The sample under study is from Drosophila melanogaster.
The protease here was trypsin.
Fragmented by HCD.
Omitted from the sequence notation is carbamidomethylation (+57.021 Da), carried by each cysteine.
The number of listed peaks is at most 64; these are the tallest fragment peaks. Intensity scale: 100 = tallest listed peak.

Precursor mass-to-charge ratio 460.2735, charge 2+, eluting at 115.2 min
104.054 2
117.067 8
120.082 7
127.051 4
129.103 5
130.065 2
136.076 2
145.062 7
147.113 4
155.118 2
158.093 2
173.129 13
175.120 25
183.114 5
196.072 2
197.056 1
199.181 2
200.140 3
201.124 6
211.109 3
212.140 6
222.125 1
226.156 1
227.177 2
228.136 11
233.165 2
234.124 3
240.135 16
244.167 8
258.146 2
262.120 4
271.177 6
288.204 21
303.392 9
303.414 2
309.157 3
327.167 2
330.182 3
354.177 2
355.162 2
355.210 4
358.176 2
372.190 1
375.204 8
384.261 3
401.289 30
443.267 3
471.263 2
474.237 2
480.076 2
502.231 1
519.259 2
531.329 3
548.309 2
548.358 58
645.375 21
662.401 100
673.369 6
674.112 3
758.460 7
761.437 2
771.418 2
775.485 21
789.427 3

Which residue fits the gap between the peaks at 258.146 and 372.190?
The difference is 114.044, which corresponds to asparagine (N), residue mass 114.043.

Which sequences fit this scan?
GSLNFLLR
Estimated confidence: firm

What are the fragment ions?
y(5) (662.401), y(4) (548.358), y(3) (401.289), y(1) (175.120), y(6) (775.485), y(2) (288.204), y(5)-NH3 (645.375), b(3)-H2O (240.135), SL-CO internal (173.129), LN internal (228.136), a(2) (117.067), LNF internal (375.204), b(2) (145.062), imm(F) (120.082), y(6)-NH3 (758.460), y(2)-NH3 (271.177), SL internal (201.124), SL-H2O internal (183.114), b(2)-H2O (127.051), NF internal (262.120), y(3)-NH3 (384.261), NF-CO internal (234.124), LN-CO internal (200.140), y(4)-NH3 (531.329), b(5) (519.259), y(1)-NH3 (158.093), b(4)-NH3 (355.162), LL-CO internal (199.181), b(3) (258.146), LL internal (227.177), b(4)-H2O (354.177), b(5)-NH3 (502.231), b(4) (372.190)

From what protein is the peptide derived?
IP11341p (Dmel\CG5611, Q9VB17), residues 114 to 121.